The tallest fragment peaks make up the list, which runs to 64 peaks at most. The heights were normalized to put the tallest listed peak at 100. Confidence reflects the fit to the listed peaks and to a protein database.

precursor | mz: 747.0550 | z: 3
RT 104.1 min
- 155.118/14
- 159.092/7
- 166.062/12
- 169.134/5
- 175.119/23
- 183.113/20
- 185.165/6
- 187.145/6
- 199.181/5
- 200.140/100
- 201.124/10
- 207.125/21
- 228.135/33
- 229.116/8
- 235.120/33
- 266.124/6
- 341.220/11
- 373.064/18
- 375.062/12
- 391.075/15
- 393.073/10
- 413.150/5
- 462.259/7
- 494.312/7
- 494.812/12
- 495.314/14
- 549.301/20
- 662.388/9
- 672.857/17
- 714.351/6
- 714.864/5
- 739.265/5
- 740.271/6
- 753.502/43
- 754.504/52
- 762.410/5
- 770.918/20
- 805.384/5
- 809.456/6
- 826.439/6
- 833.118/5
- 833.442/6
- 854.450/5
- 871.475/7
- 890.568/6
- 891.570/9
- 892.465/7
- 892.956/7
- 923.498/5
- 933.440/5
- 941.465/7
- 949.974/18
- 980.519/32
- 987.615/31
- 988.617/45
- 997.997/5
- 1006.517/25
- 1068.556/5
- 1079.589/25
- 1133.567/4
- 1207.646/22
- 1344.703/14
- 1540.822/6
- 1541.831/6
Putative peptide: NLLDNEPVHQVGNFISSSLR (99%)
PTMs: none
Monoisotopic mass: 2238.1393 Da
Matched intensity: 49%
Backbone bonds with an ion: 13 of 19
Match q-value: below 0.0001
Observed mass: 2238.143 Da
Order taken from the database: N1-L2, N5-E6, P7-V8, S16-L19
Interpreted peaks:
  175.119 y1
  549.301 y5
  662.388 y6
  809.456 y7
  923.498 y8
  980.519 y9
  1079.589 y10
  1207.646 y11
  1344.703 y12
  672.857 y12^2
  1540.822 y14
  770.918 y14^2
  892.465 y16^2
  949.974 y17^2
  1006.517 y18^2
  228.135 b2
  341.220 b3
  762.410 y14-NH3^2
  826.439 y15-H2O^2
  941.465 y17-NH3^2
  997.997 y18-NH3^2
  200.140 a2
  183.113 int. IS-H2O
  201.124 int. IS
  266.124 int. HQ
  1541.831 y14 13C

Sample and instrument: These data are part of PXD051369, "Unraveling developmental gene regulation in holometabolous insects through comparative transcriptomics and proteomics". In terms of species, the sample is from Bombyx mori. Sample details: material: whole animal; time: pupa, day 3 post-pupation; stage: pupa. Peptides were produced with trypsin as the protease. Setup: Orbitrap Exploris 480, HCD.